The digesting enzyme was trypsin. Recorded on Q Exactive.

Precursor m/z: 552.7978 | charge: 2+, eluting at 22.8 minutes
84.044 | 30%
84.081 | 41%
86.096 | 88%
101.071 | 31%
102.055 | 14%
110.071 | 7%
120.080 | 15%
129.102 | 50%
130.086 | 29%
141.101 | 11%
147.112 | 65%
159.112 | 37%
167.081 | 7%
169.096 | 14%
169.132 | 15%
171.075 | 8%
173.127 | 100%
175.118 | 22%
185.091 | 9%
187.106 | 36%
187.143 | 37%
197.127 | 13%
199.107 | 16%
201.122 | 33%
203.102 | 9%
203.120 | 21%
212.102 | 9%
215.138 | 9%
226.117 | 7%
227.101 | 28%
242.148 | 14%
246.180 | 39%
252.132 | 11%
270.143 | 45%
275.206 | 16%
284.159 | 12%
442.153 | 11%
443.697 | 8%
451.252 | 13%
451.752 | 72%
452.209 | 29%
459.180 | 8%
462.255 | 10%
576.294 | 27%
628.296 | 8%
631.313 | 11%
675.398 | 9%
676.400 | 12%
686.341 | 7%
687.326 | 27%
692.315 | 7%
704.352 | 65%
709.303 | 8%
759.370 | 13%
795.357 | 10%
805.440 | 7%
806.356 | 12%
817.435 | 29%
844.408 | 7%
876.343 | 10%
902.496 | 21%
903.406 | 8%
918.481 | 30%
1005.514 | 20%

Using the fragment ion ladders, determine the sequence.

The precursor m/z of 552.7978 at charge 2+ translates to a neutral mass of 1103.581 Da.

y series, read from the C-terminus, starting from water plus a proton (19.018):
y1 147.112: +128.094 = K
y2 246.180: +99.068 = V
y4 462.255: +216.075 = a gap (could be D + T, or E + S, in either order)
y5 576.294: +114.039 = N
y6 704.352: +128.058 = Q
y7 817.435: +113.083 = L/I
y8 918.481: +101.046 = T
y9 1005.514: +87.033 = S
Last y ion to whole peptide (MH+): 99.07 = V

That gives VSTLQN[216.075 Da]VK; these steps do not settle the rest. Mass does not tell L from I, so L stands for either.

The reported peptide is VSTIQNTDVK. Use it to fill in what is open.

TD accounts for the 216.075 gap (calc. 216.075).
The peptide's calculated mass is 1103.582 Da.

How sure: 99%
Assigned peaks:
84.044: imm. Q-NH3
84.081: imm. K-NH3
86.096: imm. L/I
101.071: imm. Q
129.102: y1-H2O
130.086: y1-NH3
147.112: y1
159.112: a2
169.096: b2-H2O
187.106: b2
246.180: y2
270.143: b3-H2O
459.180: QNTD internal
462.255: y4
576.294: y5
686.341: y6-H2O
687.326: y6-NH3
704.352: y6
817.435: y7
918.481: y8
1005.514: y9